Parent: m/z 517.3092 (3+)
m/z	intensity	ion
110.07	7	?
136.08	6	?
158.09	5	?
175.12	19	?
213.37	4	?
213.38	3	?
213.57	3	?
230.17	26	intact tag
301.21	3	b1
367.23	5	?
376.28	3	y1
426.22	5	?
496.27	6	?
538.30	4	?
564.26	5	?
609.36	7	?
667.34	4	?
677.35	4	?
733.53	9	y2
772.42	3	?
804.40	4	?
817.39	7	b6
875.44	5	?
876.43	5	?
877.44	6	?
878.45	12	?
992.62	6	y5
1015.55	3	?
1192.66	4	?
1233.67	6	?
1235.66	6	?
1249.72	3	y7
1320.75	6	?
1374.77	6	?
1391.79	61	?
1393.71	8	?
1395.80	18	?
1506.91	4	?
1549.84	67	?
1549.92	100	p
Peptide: (tmt)-AQESGDK(tmt)K(tmt) (0.90)
Elemental formula: C58[13C]12H119N14[15N]3O21 | Precursor mass error: -1.4 ppm | Backbone bonds with an ion: 4 of 7

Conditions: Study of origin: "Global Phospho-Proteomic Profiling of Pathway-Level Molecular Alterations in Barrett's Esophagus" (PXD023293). Sample origin: Homo sapiens. Sample details: material: esophageal biopsy; multiplexed: Barrett's esophagus, paired adjacent normal and non-Barrett's control biopsies. Proteins were digested with trypsin. The mass spectrometer used for acquisition was Q Exactive HF-X. Where isotope peaks gave a fragment's charge, it was converted to its singly charged m/z.